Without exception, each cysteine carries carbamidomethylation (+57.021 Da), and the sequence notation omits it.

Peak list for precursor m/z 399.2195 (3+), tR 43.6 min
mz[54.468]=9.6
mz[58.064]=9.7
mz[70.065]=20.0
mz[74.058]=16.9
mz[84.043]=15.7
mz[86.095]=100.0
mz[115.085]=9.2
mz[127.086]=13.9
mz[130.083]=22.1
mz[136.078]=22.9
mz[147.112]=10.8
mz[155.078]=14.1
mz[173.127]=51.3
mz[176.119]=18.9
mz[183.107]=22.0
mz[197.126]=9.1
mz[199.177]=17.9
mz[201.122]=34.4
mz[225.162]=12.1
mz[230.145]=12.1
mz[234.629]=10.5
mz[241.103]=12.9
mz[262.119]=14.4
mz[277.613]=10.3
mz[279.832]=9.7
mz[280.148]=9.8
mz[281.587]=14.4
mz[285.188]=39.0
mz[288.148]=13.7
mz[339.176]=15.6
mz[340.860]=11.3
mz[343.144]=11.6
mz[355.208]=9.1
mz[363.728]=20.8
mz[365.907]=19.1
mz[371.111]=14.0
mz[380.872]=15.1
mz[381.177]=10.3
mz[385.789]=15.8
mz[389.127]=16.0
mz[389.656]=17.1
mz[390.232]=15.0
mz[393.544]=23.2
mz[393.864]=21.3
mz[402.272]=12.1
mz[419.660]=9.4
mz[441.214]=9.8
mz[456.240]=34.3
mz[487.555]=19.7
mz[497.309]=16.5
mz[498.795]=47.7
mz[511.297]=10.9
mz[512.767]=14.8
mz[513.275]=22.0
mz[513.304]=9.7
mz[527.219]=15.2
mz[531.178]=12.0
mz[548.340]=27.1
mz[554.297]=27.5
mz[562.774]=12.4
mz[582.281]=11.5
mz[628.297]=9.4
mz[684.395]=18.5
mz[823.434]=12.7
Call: K[+43.0058]IDLELEHR
Probability correct: 40%
Precursor neutral mass: 1194.637 Da
Peak assignments: {"immonium E-18": 84.043, "immonium L/I": 86.095, "b2": 285.188, "y3": 441.214, "y8^2": 512.767, "y4": 554.297}

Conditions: Taxonomy: Morus alba. Recorded for this sample: material: suspension culture cells; extract: total protein, phenol extraction, tryptic digest. Peptides were produced with trypsin as the protease. Fragmentation: CID; instrument: 6550 iFunnel Q-TOF LC/MS.